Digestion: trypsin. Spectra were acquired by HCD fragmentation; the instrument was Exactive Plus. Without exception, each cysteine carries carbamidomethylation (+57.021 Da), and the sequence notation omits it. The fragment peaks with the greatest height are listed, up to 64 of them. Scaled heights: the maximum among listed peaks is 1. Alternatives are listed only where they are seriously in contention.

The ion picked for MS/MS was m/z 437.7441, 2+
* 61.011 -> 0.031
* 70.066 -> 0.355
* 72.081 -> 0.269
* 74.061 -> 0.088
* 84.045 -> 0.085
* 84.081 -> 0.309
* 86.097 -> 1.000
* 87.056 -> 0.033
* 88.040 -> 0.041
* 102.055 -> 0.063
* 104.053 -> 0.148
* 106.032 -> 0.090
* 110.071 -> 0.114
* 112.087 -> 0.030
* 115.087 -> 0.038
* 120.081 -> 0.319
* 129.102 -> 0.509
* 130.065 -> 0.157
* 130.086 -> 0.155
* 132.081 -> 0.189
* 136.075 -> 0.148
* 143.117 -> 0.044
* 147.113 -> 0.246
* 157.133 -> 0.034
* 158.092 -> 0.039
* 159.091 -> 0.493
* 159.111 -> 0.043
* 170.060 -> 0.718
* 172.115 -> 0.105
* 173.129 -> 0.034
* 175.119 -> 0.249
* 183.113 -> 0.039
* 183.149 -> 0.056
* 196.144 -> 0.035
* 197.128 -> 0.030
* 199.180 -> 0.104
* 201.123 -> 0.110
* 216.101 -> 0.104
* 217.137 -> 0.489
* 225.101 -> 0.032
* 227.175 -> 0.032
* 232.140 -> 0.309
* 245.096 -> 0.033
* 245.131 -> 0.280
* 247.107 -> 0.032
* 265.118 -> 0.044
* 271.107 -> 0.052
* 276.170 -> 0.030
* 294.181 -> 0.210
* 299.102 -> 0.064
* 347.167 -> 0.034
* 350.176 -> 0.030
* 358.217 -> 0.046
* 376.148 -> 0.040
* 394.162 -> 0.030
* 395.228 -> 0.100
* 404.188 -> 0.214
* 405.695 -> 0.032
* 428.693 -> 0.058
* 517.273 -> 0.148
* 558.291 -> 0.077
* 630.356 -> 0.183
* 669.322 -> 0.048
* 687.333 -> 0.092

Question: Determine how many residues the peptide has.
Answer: 7 residues long.

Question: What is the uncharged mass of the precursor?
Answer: Result 873.474 Da; calc: (m/z − 1.00728) × 2.

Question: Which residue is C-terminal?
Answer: Arginine, written R.

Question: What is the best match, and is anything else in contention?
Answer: MILDNLR
Confidence: 0.90

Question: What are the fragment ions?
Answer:
| m/z | ion |
|---|---|
| 86.097 | L/I immonium |
| 87.056 | N immonium |
| 88.040 | D immonium |
| 104.053 | M immonium |
| 112.087 | R-NH3 immonium |
| 158.092 | y1-NH3 |
| 175.119 | y1 |
| 217.137 | a2 |
| 245.131 | b2 |
| 358.217 | b3 |
| 517.273 | y4 |
| 630.356 | y5 |

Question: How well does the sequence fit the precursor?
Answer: The mass error is -0.7 ppm, as the calculated m/z is 437.7444.

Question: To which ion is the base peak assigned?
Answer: The peak at m/z 86.097 belongs to L/I immonium, i.e. the immonium ion of leucine or isoleucine.

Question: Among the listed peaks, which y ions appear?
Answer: y1, y4 and y5.

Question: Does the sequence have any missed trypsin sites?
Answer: It has none.